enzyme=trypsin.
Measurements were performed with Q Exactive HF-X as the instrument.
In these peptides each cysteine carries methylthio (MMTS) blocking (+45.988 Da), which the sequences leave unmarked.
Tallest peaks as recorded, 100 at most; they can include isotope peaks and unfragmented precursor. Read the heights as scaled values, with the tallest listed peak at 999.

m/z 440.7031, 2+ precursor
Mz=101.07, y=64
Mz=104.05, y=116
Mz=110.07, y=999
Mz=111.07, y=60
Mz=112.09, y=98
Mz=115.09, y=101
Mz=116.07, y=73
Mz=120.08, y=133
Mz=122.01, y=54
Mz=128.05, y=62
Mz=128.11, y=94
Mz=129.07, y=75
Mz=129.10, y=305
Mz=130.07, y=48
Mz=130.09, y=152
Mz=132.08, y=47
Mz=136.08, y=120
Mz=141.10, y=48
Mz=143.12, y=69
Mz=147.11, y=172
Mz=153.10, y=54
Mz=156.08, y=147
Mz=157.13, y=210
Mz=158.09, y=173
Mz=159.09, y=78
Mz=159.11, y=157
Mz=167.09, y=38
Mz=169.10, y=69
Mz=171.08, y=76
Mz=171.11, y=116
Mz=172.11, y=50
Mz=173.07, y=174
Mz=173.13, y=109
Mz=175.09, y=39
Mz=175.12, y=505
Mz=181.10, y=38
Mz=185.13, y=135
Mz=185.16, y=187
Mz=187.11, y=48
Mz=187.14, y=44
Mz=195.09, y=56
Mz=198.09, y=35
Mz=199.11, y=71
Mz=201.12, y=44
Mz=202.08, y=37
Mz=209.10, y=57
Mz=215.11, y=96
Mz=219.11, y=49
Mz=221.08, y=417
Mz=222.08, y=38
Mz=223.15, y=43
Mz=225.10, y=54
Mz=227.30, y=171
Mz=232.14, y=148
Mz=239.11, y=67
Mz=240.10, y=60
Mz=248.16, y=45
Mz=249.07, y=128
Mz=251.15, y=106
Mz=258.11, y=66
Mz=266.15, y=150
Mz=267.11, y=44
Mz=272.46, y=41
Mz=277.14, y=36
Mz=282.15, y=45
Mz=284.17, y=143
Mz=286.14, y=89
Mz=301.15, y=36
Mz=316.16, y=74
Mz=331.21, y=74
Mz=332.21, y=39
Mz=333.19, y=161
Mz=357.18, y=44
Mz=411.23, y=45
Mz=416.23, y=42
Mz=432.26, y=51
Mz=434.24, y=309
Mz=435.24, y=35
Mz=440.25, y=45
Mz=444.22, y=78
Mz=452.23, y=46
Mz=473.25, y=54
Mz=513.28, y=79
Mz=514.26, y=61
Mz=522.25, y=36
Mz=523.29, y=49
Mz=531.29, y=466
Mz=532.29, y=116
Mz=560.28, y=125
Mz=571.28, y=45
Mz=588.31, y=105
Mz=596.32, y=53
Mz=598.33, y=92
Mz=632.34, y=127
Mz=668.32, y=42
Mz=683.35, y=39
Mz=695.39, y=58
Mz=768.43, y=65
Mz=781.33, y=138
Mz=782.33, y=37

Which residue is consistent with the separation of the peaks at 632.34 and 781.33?
The peaks are 148.99 apart, matching cysteine (C) with methylthio (MMTS) blocking with residue mass 149.00.

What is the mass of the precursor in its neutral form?
Evaluating 2 × (m/z − 1.00728) gives 879.392 Da.

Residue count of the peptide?
Residue count: 8.

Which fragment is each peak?
175.12 = y1; 232.14 = y2; 333.19 = y3; 434.24 = y4; 531.29 = y5; 266.15 = y5++; 632.34 = y6; 781.33 = y7; 249.07 = b2; 158.09 = y1-NH3; 215.11 = y2-NH3; 316.16 = y3-NH3; 416.23 = y4-H2O; 513.28 = y5-H2O; 514.26 = y5-NH3; 221.08 = a2; 357.18 = internal-PTTG; 112.09 = immonium R-NH3; 222.08 = a2 iso1; 435.24 = y4 iso1; 532.29 = y5 iso1; 782.33 = y7 iso1

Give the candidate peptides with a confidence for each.
VCTPTTGR
Posterior probability: 99%

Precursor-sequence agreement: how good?
The calculated value is m/z 440.7044, and the resulting error is -3.0 ppm.

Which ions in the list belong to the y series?
y1, y2, y3, y4, y5, y6 and y7.